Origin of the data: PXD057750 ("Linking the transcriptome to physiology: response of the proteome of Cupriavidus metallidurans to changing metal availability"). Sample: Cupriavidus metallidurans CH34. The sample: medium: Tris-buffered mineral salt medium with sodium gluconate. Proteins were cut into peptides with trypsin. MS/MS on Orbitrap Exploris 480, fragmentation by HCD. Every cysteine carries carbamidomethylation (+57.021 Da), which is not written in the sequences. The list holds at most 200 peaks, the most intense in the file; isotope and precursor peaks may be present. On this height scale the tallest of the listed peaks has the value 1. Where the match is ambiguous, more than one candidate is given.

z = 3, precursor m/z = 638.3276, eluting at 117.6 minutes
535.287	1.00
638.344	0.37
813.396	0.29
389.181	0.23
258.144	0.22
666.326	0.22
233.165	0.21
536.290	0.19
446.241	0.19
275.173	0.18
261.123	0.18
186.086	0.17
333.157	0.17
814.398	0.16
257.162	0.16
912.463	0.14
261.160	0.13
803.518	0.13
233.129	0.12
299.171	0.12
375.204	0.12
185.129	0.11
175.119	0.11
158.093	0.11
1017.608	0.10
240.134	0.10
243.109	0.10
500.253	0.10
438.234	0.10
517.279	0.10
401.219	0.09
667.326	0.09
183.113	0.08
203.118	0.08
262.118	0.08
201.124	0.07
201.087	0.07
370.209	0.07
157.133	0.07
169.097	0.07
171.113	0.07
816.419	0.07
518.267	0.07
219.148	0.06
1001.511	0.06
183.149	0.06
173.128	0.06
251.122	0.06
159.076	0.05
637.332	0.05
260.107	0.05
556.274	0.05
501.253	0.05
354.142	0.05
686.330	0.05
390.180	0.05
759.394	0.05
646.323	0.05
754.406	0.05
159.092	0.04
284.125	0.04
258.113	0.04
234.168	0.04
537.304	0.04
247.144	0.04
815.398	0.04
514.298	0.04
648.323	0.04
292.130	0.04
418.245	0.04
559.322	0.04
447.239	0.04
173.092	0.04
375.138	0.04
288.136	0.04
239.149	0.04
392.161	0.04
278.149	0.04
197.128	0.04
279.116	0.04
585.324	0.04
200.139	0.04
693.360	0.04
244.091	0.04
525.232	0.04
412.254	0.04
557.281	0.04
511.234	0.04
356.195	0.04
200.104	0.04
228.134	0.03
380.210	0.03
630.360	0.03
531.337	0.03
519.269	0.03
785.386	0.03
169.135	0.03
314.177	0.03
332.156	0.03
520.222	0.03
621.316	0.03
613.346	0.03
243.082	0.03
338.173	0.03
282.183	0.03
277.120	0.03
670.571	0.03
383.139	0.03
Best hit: IFNALAEGGQVFMPYQK, secure, 99%
Theoretical neutral mass: 1911.9553 Da; Intensity explained: 52%; Source protein: 3-demethylubiquinone-9 3-methyltransferase (ubiG, Q1LEU4); Observed mass: 1911.961 Da; Stretches of unproven order: I1-F2, G9-Q10, Q16-K17
What each peak is:
  233.17 a2
  234.17 a2 isotope
  243.11 int GGQ
  244.09 int EGG
  257.16 y2-18
  258.14 y2-17
  261.16 b2
  275.17 y2
  299.17 int NAL
  333.16 int FNA
  370.21 int NALA
  375.20 b3
  389.18 int PYQ
  390.18 int PYQ isotope
  392.16 int MPY
  418.25 a4
  438.23 y3
  446.24 b4
  517.28 y4-18
  518.27 y4-17
  519.27 y4-17 isotope
  520.22 int MPYQ
  535.29 y4
  536.29 y4 isotope
  559.32 b5
  630.36 b6
  666.33 y5
  667.33 y5 isotope
  759.39 b7
  813.40 y6
  814.40 y6 isotope
  815.40 y6 2nd isotope
  816.42 b8
  912.46 y7
  1001.51 b10